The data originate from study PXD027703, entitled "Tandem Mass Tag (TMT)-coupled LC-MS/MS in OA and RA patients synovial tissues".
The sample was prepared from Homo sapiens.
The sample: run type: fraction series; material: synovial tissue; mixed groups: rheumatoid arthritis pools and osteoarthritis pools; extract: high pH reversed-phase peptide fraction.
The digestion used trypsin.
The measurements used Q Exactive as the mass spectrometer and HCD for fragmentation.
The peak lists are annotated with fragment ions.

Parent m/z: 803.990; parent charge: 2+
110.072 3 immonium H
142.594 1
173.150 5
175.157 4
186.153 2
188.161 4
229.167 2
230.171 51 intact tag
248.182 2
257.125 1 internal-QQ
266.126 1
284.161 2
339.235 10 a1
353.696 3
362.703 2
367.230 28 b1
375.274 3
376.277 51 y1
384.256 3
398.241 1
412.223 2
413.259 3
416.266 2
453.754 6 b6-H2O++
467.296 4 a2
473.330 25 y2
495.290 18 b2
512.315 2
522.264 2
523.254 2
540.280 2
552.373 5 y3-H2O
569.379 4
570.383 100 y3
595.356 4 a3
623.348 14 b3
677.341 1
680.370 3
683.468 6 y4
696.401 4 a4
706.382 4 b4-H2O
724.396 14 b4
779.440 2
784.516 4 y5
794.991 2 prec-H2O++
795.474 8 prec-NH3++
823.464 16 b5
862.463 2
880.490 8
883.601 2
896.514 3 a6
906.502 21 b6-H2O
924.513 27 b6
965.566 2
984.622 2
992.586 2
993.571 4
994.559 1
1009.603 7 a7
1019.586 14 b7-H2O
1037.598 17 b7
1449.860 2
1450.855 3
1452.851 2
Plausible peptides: {"(tmt)-HQQTVTIPPK(tmt)": "very high"}
Bond coverage: 9 of 9; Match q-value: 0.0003; Source protein: Complement C3 (C3, P01024); Residues: 882-891; Measured neutral mass: 1605.965 Da